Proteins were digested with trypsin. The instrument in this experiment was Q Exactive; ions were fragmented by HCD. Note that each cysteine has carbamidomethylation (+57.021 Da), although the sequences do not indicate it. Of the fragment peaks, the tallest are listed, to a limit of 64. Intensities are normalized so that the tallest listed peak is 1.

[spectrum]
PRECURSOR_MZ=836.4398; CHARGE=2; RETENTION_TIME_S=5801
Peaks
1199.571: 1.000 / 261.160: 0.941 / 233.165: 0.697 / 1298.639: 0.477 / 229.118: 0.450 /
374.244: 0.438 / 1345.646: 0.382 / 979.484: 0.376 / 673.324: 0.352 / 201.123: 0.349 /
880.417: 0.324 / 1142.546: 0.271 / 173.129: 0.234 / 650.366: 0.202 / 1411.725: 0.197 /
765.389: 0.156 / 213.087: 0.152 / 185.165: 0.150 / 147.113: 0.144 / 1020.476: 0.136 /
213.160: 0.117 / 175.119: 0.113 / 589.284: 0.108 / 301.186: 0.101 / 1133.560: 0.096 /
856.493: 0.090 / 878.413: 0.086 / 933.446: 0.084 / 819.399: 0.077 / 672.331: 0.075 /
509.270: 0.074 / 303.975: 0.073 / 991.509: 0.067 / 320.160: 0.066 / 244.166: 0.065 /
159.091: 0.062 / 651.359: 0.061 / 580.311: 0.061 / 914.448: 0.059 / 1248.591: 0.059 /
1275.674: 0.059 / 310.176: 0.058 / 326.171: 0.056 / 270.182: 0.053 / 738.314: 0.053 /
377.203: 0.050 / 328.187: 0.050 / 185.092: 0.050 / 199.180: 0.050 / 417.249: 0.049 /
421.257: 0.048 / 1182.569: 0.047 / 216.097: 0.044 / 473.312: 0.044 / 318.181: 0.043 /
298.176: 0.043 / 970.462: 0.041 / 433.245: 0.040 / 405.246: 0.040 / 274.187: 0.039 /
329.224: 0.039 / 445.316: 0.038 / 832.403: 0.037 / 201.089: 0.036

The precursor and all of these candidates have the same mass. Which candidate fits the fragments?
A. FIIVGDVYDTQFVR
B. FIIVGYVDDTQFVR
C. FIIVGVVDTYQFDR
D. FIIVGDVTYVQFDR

Candidate B: FIIVGYVDDTQFVR. Matched b and y ion counts: 12 for A, 14 for B, 8 for C and 8 for D.

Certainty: 0.99
Ion assignments: 175.12 y(1), 185.17 int. IV-CO, 213.16 int. IV, 233.17 a(2), 261.16 b(2), 270.18 int. IVG, 274.19 y(2), 320.16 int. VGY, 374.24 b(3), 421.26 y(3), 433.25 int. IVGY, 445.32 a(4), 473.31 b(4), 650.37 y(5), 765.39 y(6), 880.42 y(7), 979.48 y(8), 1142.55 y(9), 1199.57 y(10), 1298.64 y(11), 1411.73 y(12)